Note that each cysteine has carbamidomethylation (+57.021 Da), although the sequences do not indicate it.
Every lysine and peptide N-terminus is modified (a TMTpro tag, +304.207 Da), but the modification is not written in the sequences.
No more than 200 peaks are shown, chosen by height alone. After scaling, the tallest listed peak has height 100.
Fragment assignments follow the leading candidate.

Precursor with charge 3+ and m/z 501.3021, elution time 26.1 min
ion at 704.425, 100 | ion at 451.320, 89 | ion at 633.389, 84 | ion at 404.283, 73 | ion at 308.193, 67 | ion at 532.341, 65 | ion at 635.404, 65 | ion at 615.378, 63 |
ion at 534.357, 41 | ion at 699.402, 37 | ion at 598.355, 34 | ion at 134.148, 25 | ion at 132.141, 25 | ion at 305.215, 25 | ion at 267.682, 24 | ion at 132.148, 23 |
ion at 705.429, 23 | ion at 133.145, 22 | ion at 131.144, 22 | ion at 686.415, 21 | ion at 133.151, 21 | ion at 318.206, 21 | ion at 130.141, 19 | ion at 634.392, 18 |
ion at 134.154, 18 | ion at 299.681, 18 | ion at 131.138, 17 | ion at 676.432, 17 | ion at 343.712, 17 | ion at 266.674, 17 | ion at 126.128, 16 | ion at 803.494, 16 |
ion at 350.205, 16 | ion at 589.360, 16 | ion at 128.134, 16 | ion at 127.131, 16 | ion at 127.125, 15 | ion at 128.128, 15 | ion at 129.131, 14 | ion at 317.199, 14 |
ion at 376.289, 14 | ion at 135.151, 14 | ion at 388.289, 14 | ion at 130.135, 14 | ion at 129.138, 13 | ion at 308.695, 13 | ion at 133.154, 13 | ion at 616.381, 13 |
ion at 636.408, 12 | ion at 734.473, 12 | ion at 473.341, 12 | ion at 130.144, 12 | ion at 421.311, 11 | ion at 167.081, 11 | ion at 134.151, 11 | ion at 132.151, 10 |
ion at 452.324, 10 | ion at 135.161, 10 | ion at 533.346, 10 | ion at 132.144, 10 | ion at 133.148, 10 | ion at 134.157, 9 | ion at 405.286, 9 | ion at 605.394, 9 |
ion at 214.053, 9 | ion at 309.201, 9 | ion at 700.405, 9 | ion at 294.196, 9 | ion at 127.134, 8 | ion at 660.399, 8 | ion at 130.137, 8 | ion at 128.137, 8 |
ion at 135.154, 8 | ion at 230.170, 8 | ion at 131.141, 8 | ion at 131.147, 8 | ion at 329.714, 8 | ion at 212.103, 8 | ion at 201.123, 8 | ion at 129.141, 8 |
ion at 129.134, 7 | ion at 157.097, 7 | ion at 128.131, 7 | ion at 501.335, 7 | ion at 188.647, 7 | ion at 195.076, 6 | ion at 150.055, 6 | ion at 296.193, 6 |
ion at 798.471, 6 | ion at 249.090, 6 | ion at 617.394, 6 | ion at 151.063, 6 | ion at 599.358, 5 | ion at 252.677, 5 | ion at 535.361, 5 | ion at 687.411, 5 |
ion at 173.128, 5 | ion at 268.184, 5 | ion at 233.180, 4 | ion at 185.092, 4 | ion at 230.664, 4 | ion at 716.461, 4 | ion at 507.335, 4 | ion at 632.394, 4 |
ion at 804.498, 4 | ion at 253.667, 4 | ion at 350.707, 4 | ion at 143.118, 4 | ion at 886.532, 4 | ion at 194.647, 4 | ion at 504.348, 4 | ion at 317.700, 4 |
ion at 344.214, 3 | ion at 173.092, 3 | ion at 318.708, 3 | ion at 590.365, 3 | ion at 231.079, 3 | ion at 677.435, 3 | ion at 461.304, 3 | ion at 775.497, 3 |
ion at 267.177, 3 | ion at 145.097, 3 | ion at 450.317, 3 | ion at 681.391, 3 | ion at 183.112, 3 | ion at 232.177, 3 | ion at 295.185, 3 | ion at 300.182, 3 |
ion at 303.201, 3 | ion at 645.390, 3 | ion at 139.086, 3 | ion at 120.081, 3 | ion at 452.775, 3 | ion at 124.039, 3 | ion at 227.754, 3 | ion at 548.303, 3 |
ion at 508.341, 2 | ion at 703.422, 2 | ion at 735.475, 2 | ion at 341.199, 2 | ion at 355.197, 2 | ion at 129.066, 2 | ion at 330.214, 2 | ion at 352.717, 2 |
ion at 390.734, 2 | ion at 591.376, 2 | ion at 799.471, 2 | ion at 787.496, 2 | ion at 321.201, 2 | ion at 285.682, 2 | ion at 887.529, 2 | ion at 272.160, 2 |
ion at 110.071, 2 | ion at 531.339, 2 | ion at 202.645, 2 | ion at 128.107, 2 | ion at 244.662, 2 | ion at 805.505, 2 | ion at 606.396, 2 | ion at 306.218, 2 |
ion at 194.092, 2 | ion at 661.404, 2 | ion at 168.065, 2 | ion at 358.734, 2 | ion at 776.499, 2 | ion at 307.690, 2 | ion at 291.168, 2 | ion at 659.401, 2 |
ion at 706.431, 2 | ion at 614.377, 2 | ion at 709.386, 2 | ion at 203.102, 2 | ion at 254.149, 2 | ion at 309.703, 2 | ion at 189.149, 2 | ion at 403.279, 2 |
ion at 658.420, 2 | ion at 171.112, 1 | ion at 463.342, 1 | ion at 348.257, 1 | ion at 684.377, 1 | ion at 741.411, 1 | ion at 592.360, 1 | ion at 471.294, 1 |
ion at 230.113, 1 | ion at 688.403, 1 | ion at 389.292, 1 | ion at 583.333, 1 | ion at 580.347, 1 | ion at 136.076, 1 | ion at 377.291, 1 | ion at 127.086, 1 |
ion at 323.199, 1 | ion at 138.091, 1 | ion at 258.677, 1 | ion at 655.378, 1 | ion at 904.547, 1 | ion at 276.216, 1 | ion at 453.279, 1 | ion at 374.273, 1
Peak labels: tag reporter = 126.128, tag reporter = 127.125, tag reporter = 127.131, tag reporter = 127.134, tag reporter = 128.128, tag reporter = 128.131, tag reporter = 128.134, tag reporter = 128.137, tag reporter = 129.131, tag reporter = 129.134, tag reporter = 129.138, tag reporter = 129.141, tag reporter = 130.135, tag reporter = 130.137, tag reporter = 130.141, tag reporter = 130.144, tag reporter = 131.138, tag reporter = 131.141, tag reporter = 131.144, tag reporter = 131.147, tag reporter = 132.141, tag reporter = 132.144, tag reporter = 132.148, tag reporter = 132.151, tag reporter = 133.145, tag reporter = 133.148, tag reporter = 133.151, tag reporter = 133.154, tag reporter = 134.148, tag reporter = 134.151, tag reporter = 134.154, tag reporter = 134.157, tag reporter = 135.151, tag reporter = 135.154, tag reporter = 135.161, AV-CO internal = 143.118, TA-CO internal = 145.097, AV internal = 171.112, TA internal = 173.092, VT-CO internal = 173.128, VT-H2O internal = 183.112, VT internal = 201.123, QT-H2O internal = 212.103, QT internal = 230.113, TM[Oxidation]-H2O internal = 231.079, TM[Oxidation] internal = 249.090, TAV-H2O internal = 254.149, y2-CH4SO 2+ = 267.682, y2-CH4SO 2+ M+1 = 268.184, TAV internal = 272.160, y2-NH3 2+ = 291.168, y2 2+ = 299.681, y2 2+ M+1 = 300.182, whole tag = 305.215, whole tag M+1 = 306.218, y3-CH4SO 2+ = 318.206, y3-CH4SO 2+ M+1 = 318.708, y3-H2O 2+ = 341.199, y3 2+ = 350.205, y3 2+ M+1 = 350.707, a1 = 376.289, a1 M+1 = 377.291, y4-H2O 2+ = 390.734, b1 = 404.283, b1 M+1 = 405.286, y1 = 451.320, y1 M+1 = 452.324, a2 = 504.348, b2 = 532.341, b2 M+1 = 533.346, y2-CH4SO = 534.357, y2-CH4SO M+1 = 535.361, y2-H2O = 580.347, y2 = 598.355, y2 M+1 = 599.358, a3 = 605.394, a3 M+1 = 606.396, b3-H2O = 615.378, b3-H2O M+1 = 616.381, b3 = 633.389, b3 M+1 = 634.392, y3-CH4SO = 635.404, y3-CH4SO M+1 = 636.408, a4 = 676.432, a4 M+1 = 677.435, y3-H2O = 681.391, b4-H2O = 686.415, y3 = 699.402, y3 M+1 = 700.405, b4 = 704.425, b4 M+1 = 705.429, b4 M+2 = 706.431, y4-CH4SO = 734.473, y4-CH4SO M+1 = 735.475, a5 = 775.497, a5 M+1 = 776.499, y4 = 798.471, y4 M+1 = 799.471, b5 = 803.494, b5 M+1 = 804.498, y5-CH4SO = 805.505, b6-H2O = 886.532, b6-H2O M+1 = 887.529, b6 = 904.547
ID: VQTAVTM[Oxidation]K
Confidence: confident, 99%
Modified residues: oxidation on M7
Theoretical neutral mass: 1500.8831 Da
Cleavages seen: 7 of 7
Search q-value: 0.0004
Source protein: Charged multivesicular body protein 1a (CHMP1A, Q9HD42)
Organism: Homo sapiens
Neutral mass: 1500.884 Da

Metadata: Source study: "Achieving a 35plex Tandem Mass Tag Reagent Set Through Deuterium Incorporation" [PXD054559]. The biological material was derived from Homo sapiens. Experimental condition: material: cells. The digestion used trypsin. Fragmentation was done with HCD.